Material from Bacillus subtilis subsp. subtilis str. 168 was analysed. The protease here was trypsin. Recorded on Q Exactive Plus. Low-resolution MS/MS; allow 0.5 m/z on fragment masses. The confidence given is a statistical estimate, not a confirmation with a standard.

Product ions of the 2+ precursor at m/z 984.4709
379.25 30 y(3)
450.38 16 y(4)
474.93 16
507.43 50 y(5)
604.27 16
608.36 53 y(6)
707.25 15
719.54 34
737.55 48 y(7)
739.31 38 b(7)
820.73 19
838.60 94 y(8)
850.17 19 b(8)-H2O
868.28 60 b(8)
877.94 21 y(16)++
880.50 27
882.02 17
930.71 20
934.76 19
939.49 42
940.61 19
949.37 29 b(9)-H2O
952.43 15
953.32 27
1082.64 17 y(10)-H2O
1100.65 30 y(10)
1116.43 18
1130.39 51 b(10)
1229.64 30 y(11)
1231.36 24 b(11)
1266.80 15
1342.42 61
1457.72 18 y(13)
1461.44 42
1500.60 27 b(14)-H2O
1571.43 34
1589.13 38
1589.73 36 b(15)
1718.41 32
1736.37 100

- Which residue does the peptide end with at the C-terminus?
  That is arginine (R).

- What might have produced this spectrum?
  (+42.01)-GNPTVEVEVYTETGAFGR (very likely)

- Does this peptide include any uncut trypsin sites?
  None present.

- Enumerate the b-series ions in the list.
  b7, b8, b10, b11 and b15.

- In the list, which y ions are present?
  y3, y4, y5, y6, y7, y8, y10, y11, y13 and y16.

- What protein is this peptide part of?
  Enolase (eno, P37869), residues 17 to 34.